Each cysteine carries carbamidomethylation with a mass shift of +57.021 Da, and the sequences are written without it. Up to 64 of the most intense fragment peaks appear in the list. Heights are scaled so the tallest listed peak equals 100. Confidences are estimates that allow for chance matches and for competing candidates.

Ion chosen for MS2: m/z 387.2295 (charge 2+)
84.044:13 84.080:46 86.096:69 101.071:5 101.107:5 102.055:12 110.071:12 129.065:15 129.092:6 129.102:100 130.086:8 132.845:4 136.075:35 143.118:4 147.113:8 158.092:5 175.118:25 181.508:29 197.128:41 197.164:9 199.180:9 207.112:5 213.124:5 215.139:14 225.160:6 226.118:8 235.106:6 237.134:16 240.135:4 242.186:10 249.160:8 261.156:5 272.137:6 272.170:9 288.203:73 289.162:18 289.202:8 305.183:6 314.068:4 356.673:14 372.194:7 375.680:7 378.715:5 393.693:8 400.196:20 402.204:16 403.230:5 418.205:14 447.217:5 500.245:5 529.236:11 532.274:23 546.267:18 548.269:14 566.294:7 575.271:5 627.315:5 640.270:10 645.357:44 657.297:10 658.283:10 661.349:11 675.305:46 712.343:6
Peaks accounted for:
- 84.080: Imm-K-17
- 86.096: Imm-L/I
- 101.107: a1
- 129.102: y1-18
- 130.086: y1-17
- 147.113: y1
- 225.160: b2-17
- 242.186: b2
- 261.156: y2
- 378.715: precursor-17^2
- 532.274: y5
- 645.357: y6
Candidates:
  KLGDVNK (more likely than not, 80%)
  other (less likely, 20%)

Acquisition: The sample was taken from Homo sapiens. Experimental condition: strain: HEK293T; material: cells; genotype: overexpression of FLAG-tagged LARS; extract: anti-FLAG affinity purification, in-gel digest of LARS band. Cleavage enzyme: trypsin. Instrument | Orbitrap Eclipse.